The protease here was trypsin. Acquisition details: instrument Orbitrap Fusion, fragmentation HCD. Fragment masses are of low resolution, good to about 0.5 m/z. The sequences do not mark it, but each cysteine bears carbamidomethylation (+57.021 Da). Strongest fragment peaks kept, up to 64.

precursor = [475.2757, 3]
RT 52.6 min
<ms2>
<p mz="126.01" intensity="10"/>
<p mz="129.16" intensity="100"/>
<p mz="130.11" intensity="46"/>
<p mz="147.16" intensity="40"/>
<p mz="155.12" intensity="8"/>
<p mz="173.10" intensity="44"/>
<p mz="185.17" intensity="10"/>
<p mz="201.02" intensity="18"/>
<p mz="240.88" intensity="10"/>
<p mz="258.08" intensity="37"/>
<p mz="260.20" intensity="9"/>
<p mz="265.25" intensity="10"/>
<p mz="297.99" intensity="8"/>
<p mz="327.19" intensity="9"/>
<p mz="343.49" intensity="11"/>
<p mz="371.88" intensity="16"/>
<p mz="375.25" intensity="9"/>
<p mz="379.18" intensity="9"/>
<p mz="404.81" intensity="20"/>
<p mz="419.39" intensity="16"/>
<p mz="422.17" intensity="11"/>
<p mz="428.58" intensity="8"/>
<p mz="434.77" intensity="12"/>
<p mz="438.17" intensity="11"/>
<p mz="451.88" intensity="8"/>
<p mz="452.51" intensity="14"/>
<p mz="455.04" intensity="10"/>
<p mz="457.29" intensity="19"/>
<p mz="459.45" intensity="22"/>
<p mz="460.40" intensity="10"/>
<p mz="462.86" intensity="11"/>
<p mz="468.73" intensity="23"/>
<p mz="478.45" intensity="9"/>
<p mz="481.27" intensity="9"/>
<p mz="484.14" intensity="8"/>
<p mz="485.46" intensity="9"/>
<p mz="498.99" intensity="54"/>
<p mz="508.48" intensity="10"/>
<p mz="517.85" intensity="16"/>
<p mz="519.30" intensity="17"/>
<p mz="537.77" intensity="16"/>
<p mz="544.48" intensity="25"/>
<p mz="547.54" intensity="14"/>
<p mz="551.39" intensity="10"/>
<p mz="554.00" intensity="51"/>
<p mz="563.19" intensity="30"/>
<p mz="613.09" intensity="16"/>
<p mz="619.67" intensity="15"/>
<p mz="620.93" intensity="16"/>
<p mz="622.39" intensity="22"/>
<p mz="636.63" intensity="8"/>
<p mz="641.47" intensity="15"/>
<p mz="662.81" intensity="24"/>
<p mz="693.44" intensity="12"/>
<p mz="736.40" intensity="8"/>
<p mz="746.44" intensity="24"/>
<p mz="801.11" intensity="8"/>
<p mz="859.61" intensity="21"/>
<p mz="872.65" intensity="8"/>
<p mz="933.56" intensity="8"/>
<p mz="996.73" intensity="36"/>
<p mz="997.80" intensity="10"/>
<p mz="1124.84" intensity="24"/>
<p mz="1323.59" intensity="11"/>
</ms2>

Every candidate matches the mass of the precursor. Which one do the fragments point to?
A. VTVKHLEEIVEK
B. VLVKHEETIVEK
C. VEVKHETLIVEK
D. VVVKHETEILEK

Select A (VTVKHLEEIVEK).

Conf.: secure, 99%
Peaks accounted for:
| m/z | ion |
|---|---|
| 147.16 | y1 |
| 375.25 | y3 |
| 746.44 | y6 |
| 859.61 | y7 |
| 996.73 | y8 |
| 498.99 | y8++ |
| 1124.84 | y9 |
| 563.19 | y9++ |
| 662.81 | y11++ |
| 201.02 | b2 |
| 428.58 | b4 |
| 468.73 | b8++ |
| 129.16 | y1-H2O |
| 554.00 | y9-H2O++ |
| 173.10 | a2 |
| 997.80 | y8 M+1 |